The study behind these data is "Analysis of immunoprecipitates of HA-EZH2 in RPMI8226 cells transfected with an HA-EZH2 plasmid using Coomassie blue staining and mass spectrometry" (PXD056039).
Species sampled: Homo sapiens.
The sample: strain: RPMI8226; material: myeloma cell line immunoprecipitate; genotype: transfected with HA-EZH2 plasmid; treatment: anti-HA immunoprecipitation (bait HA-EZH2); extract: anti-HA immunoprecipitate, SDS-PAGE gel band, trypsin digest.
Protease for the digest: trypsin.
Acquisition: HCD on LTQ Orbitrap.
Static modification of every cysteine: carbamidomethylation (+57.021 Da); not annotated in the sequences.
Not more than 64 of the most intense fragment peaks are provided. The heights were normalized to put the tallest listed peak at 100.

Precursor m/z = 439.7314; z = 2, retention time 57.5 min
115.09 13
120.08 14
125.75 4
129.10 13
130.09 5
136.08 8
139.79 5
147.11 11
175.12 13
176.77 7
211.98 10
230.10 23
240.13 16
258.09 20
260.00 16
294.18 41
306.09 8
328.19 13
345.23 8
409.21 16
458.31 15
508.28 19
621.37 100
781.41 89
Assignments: y1 +R at 175.12, y3 +AV at 345.23, y4 +L at 458.31, y5 +Y at 621.37, y6 +C at 781.41, b2 +PC at 258.09, a2 at 230.10, immonium Y at 136.08
Peptide call: PCYLAVR (firm, 99%)
PTMs: only the fixed ones; Theoretical neutral mass: 877.4480 Da; Error: +0.3 ppm; Backbone bonds with an ion: 5 of 6; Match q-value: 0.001; Measured neutral mass: 877.448 Da; Specificity: one end was not made by the enzyme; Order not fixed by the main ion series: A5-V6